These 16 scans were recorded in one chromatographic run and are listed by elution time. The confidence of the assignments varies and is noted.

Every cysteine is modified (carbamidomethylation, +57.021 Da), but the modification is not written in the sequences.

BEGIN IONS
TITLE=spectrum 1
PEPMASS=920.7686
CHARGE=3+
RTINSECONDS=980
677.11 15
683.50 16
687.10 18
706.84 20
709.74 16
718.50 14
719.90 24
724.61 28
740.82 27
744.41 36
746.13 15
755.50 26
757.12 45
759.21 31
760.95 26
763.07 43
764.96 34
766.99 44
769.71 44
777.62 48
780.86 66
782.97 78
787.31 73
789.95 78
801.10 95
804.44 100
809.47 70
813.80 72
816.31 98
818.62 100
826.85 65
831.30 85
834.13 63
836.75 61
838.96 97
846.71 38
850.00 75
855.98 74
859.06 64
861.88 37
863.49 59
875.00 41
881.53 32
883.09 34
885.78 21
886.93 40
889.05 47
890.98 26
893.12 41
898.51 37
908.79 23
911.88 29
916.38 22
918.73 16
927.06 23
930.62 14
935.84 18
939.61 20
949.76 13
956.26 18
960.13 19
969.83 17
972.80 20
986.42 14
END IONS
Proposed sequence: not identified

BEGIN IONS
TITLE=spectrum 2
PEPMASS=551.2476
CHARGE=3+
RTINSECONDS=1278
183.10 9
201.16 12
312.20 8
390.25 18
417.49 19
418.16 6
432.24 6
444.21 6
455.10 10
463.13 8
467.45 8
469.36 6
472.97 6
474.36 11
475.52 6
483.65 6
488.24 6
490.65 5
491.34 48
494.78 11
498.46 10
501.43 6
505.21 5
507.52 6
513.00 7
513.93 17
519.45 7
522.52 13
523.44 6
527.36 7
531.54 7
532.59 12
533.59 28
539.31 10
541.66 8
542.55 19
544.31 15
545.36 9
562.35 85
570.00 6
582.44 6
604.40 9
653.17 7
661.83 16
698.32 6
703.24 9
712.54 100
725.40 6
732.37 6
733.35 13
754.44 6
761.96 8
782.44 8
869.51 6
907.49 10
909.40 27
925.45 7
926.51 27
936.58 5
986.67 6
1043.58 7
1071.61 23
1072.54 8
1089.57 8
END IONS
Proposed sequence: no reliable match

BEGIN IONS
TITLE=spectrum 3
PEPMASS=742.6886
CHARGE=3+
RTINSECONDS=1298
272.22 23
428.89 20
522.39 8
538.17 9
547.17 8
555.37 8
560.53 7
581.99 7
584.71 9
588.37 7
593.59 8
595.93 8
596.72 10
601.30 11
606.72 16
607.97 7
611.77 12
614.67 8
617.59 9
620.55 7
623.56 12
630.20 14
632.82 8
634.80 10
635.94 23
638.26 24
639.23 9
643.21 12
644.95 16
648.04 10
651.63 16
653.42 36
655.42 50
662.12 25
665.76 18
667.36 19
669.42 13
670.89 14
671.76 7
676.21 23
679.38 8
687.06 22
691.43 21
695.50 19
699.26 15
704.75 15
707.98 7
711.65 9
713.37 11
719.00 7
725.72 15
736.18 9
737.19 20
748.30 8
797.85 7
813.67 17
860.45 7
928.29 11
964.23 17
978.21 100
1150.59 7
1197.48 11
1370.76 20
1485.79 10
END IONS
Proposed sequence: SAGRGGDTGSAAAPVDDRSPEPR
Match probability: 60%
Assigned peaks: 272.22 [y2 +PR]; 428.89 [y7 2+]; 655.42 [y12 2+]; 813.67 [y16 2+]; 928.29 [y19 2+ +GGD]; 601.30 [b7]; 1370.76 [b16]; 1485.79 [b17 +D]; 978.21 [b21 2+]; 1150.59 [y10-NH3]

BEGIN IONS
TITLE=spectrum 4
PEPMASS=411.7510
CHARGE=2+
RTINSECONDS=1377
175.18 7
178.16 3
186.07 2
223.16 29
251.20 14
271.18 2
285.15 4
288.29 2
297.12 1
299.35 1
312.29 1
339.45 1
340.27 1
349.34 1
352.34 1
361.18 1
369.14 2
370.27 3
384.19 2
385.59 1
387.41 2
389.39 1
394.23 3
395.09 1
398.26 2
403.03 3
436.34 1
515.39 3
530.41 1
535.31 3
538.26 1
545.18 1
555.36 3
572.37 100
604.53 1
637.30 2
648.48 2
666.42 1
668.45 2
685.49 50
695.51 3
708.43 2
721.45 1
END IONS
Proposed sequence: LHGQVLR
Match probability: 80%
Assigned peaks: 175.18 [y1 +R]; 387.41 [y3 +VL]; 515.39 [y4 +Q]; 572.37 [y5 +G]; 251.20 [b2 +LH]; 535.31 [b5 +GQV]; 271.18 [y2-NH3]; 370.27 [y3-NH3]; 555.36 [y5-NH3]; 223.16 [a2]; 403.03 [precursor-H2O 2+]

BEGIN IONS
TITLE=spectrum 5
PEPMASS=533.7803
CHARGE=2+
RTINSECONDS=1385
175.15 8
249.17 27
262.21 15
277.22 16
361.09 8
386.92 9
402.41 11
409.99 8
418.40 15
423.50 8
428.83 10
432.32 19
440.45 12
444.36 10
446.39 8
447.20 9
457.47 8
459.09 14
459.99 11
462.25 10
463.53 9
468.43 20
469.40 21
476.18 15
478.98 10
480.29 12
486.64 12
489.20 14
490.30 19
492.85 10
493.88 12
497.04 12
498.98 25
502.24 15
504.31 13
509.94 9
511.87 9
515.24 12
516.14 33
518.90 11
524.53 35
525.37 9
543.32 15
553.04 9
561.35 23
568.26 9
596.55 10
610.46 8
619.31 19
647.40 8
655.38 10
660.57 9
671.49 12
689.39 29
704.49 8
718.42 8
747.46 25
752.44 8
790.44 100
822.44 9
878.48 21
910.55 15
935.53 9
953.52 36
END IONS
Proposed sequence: unidentified

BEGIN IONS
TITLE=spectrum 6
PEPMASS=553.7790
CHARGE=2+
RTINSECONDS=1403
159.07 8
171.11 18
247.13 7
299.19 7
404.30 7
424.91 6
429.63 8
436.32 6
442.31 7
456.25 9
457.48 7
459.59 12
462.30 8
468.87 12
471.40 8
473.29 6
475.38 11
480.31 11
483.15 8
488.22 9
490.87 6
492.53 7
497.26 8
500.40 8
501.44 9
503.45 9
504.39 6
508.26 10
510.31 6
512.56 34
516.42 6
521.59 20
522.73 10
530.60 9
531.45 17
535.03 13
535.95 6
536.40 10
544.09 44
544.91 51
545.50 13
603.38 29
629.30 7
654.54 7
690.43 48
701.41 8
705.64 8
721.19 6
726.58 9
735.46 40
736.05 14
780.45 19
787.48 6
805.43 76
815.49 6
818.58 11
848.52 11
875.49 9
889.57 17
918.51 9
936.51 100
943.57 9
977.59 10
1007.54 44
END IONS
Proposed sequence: none found

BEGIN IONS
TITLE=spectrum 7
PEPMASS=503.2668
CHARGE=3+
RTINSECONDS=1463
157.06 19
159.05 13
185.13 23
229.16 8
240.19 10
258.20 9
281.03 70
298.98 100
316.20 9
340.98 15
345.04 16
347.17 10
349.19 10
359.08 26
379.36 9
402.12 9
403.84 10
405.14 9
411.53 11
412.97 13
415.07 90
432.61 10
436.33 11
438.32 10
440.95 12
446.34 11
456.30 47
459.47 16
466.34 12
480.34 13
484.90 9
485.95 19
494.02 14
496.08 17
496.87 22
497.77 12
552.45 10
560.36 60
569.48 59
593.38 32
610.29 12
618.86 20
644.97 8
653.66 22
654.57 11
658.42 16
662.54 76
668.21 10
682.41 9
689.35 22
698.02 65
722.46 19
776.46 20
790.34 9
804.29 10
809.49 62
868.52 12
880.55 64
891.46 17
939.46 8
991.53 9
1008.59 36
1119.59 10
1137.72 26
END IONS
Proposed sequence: not identified

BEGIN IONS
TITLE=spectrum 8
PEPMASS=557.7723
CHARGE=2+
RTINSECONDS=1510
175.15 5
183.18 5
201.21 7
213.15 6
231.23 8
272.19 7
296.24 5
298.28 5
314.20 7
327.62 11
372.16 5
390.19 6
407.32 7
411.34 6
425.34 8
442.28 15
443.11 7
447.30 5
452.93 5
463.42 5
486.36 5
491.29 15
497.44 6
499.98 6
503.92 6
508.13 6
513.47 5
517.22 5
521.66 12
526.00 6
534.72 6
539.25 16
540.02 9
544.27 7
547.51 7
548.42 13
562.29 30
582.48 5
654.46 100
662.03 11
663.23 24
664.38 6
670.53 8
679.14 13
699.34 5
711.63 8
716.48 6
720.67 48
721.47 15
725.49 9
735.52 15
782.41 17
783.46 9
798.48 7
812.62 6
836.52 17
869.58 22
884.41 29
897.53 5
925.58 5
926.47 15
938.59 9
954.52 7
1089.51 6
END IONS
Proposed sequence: ETTEPDGLPR
Match probability: 90%
Bond coverage: 5 of 9
Assigned peaks: 175.15 [y1 +R]; 272.19 [y2 +P]; 442.28 [y4 +GL]; 654.46 [y6 +PD]; 327.62 [y6 2+]; 884.41 [y8 +TE]; 231.23 [b2 +ET]; 425.34 [y4-NH3]; 539.25 [y5-H2O]; 213.15 [b2-H2O]; 314.20 [b3-H2O]

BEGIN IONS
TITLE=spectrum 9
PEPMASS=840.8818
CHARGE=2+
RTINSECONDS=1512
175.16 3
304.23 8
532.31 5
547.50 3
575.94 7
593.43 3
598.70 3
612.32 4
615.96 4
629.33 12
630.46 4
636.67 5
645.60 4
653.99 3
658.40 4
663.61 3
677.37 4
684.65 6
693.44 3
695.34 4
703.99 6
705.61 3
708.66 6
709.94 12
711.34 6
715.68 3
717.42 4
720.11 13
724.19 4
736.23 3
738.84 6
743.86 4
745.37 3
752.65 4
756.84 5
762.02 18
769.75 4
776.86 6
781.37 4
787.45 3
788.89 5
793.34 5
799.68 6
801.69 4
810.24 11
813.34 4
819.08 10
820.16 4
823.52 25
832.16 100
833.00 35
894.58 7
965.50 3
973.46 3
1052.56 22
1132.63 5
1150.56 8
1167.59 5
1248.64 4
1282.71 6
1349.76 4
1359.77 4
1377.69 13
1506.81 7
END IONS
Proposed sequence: no peptide assigned

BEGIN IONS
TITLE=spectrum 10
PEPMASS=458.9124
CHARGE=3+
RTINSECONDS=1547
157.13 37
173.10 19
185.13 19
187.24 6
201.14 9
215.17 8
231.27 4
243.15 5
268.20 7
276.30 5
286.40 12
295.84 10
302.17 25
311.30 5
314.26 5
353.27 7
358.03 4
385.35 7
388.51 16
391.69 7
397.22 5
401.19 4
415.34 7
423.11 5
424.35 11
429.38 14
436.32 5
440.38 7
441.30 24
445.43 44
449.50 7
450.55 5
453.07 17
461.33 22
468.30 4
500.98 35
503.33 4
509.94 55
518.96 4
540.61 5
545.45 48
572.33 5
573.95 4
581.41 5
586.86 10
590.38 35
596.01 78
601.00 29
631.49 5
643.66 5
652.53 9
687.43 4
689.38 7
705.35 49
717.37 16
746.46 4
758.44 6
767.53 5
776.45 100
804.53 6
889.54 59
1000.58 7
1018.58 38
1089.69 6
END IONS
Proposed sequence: unassigned

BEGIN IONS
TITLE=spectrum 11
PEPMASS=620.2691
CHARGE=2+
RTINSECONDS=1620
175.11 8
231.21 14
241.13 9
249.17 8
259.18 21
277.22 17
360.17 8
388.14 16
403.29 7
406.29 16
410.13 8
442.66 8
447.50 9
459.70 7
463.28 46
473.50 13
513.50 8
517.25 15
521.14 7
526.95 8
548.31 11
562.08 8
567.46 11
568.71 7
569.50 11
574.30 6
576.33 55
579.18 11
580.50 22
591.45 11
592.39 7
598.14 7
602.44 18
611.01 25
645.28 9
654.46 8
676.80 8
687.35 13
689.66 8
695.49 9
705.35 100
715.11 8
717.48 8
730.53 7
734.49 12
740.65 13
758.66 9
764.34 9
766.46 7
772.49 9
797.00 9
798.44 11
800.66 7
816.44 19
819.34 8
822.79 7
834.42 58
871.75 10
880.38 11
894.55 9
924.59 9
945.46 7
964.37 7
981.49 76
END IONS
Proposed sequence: EEFEEICQR
Match probability: 98%
Bond coverage: 6 of 8
Assigned peaks: 175.11 [y1 +R]; 463.28 [y3 +CQ]; 576.33 [y4 +I]; 705.35 [y5 +E]; 834.42 [y6 +E]; 981.49 [y7 +F]; 259.18 [b2 +EE]; 406.29 [b3 +F]; 687.35 [y5-H2O]; 816.44 [y6-H2O]; 964.37 [y7-NH3]; 241.13 [b2-H2O]; 388.14 [b3-H2O]; 517.25 [b4-H2O]; 231.21 [a2]

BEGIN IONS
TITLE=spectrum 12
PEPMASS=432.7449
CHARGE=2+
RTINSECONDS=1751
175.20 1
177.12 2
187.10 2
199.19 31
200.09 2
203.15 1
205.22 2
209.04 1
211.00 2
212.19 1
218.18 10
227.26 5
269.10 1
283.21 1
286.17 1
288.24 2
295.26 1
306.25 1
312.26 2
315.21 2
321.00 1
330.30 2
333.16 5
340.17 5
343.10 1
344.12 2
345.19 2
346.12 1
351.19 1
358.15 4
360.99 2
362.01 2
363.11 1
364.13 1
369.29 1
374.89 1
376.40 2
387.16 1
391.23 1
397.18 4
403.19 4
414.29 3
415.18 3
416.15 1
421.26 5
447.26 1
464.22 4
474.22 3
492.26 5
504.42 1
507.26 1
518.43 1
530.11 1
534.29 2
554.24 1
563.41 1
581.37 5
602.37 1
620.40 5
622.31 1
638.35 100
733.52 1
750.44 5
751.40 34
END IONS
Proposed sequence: IIGFTDAK
Match probability: 85%
Bond coverage: 5 of 7
Assigned peaks: 218.18 [y2 +AK]; 333.16 [y3 +D]; 581.37 [y5 +FT]; 638.35 [y6 +G]; 751.40 [y7 +I]; 227.26 [b2 +II]; 315.21 [y3-H2O]; 620.40 [y6-H2O]; 199.19 [a2]

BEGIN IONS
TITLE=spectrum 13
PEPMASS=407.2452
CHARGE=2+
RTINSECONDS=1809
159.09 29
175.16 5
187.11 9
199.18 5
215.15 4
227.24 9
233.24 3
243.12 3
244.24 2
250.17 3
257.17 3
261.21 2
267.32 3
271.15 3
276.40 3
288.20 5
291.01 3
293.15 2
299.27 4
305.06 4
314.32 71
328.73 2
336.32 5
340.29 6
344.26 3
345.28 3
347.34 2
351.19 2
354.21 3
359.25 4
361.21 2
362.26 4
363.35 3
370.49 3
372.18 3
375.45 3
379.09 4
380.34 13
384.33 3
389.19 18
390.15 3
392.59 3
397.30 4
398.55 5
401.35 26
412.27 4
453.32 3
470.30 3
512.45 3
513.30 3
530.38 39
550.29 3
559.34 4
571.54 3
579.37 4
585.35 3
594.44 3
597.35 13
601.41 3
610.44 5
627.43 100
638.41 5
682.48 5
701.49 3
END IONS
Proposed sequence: SVPELLR
Match probability: 50%
Runners-up: SVPEILR, 50%
The sequence fits with Ile and with Leu.
Assigned peaks (best match): 175.16 [y1 +R]; 288.20 [y2 +L]; 401.35 [y3 +L]; 530.38 [y4 +E]; 627.43 [y5 +P]; 314.32 [y5 2+]; 187.11 [b2 +SV]; 384.33 [y3-NH3]; 513.30 [y4-NH3]; 610.44 [y5-NH3]; 159.09 [a2]

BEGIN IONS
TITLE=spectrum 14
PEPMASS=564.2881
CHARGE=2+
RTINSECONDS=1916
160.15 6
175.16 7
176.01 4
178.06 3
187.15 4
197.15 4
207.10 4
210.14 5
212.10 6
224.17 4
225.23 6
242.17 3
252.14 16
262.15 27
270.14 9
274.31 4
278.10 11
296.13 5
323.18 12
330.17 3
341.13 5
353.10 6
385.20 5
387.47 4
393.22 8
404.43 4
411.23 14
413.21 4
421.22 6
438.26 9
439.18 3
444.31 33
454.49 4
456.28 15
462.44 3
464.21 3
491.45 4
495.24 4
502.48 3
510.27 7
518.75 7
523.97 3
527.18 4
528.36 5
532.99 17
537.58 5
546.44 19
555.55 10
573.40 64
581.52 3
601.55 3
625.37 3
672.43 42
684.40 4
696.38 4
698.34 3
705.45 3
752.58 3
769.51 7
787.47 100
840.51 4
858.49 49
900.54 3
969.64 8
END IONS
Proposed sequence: unassigned

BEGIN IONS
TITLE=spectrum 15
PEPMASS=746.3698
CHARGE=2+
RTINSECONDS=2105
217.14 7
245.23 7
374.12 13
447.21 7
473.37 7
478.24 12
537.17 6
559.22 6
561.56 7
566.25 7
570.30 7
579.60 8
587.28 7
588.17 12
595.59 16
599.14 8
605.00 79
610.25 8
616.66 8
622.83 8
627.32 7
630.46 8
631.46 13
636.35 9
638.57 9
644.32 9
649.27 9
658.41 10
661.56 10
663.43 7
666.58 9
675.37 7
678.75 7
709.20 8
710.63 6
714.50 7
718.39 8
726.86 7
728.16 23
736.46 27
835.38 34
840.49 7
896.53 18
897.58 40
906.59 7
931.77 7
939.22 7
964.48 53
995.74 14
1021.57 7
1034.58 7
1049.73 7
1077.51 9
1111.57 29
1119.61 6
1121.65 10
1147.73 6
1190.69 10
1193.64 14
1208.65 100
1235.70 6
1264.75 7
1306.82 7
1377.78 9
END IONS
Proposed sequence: LGIPFEVEESTDR
Match probability: 98%
Bond coverage: 7 of 12
Assigned peaks: 478.24 [y4]; 736.46 [y6 +EE]; 835.38 [y7 +V]; 964.48 [y8 +E]; 1111.57 [y9 +F]; 1208.65 [y10 +P]; 605.00 [y10 2+]; 661.56 [y11 2+ +I]; 718.39 [y6-H2O]

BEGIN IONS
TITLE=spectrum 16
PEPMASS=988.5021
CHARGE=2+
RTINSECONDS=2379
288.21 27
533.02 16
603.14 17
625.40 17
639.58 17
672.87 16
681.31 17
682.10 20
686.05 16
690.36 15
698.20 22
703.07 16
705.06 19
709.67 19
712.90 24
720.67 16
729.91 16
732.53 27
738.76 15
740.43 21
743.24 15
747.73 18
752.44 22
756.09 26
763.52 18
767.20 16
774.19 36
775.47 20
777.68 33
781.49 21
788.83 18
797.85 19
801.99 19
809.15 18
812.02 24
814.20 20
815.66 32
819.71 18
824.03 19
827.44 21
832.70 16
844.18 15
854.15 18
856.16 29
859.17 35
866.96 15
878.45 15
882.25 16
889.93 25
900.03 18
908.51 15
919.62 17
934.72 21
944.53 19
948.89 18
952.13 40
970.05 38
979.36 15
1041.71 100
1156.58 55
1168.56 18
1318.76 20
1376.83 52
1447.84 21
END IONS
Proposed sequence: unknown

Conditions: The sample: run type: fraction series; organism: Candidatus Nanohaloarchaeum antarcticus with Halorubrum lacusprofundi (enrichment co-culture); material: cells (whole cell protein extract); extract: SDS-PAGE gel slice, in-gel trypsin digest; fraction: gel slice 175-315 kDa. Enzymatic digestion was performed using trypsin. Mass spectrometer: Orbitrap Fusion Lumos. The fragment scans are low resolution (about ±0.5 m/z).